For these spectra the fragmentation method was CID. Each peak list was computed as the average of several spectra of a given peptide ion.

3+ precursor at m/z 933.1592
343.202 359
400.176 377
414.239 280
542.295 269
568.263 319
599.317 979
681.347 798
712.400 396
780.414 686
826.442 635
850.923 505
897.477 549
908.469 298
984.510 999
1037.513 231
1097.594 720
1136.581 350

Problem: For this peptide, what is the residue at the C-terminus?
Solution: Arginine, i.e. R.

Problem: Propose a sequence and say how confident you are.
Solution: ANVDPALVQEVFFGNVLSANLGQAPAR
Confidence: firm
Not ruled out: none

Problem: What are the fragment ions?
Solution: y3 343.202, b4 400.176, y4 414.239, y5 542.295, b6 568.263, y6 599.317, b7 681.347, y7 712.400, b8 780.414, y8 826.442, y9 897.477, b9 908.469, y10 984.510, b10 1037.513, y11 1097.594, b11 1136.581

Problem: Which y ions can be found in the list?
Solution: y3, y4, y5, y6, y7, y8, y9, y10 and y11.

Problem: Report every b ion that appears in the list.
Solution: b4, b6, b7, b8, b9, b10 and b11.

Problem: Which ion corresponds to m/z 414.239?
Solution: The signal at m/z 414.239 is annotated y4: the last 4 residues (APAR), charge 1+.